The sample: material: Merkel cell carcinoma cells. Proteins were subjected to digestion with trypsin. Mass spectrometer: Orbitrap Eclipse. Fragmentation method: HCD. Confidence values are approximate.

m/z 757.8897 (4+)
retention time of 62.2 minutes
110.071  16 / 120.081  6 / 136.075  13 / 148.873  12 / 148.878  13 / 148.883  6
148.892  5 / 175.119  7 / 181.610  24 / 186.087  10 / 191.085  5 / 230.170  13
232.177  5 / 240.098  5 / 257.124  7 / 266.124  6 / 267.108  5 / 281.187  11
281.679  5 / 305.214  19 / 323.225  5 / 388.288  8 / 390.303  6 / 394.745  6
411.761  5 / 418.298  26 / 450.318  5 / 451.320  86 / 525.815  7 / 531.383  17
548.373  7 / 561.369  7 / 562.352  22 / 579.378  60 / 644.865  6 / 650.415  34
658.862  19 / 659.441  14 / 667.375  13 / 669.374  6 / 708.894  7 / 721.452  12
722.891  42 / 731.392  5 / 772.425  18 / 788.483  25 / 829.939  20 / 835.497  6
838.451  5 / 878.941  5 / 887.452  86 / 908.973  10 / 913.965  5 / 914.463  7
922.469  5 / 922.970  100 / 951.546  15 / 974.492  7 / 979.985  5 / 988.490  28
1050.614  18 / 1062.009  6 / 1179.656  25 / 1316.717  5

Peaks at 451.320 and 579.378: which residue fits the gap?
Taking the difference yields 128.058, in agreement with glutamine (Q), residue mass 128.059.

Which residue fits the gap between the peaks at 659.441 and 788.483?
The observed gap, 129.042, agrees with the residue mass of glutamate (E), 129.043.

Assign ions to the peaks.
110.071 (immonium H), 136.075 (immonium Y), 186.087 (int(AN)), 257.124 (int(ANA)), 266.124 (int(HQ)), 267.108 (int(EH)), 281.679 (y2-NH3^2), 305.214 (intact tag), 390.303 (a1), 418.298 (b1), 451.320 (y1), 531.383 (b2), 561.369 (y2-H2O), 562.352 (y2-NH3), 579.378 (y2), 650.415 (y3), 658.862 (b8^2), 659.441 (b3), 721.452 (y4), 722.891 (b9^2), 772.425 (b10^2), 788.483 (b4), 829.939 (b11^2), 835.497 (y5), 878.941 (b12-NH3^2), 887.452 (b12^2), 913.965 (b13-H2O^2), 914.463 (b13-NH3^2), 922.970 (b13^2), 951.546 (b5), 979.985 (b14-NH3^2), 988.490 (b14^2), 1050.614 (b6), 1062.009 (b15^2), 1179.656 (b7), 1316.717 (b8)

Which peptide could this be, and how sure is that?
[TMTpro]-ILQEYVEHQVDDAMM[Oxidation]ANAAQK[TMTpro]
Probability: 90%
Also possible: [TMTpro]-ILQEYVEHQVDDAM[Oxidation]MANAAQK[TMTpro] [5%]
Localization is not certain.

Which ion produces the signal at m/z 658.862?
m/z 658.862, ion b8^2, the first 8 residues (ILQEYVEH), charge 2+.

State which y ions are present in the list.
y1, y2, y3, y4 and y5.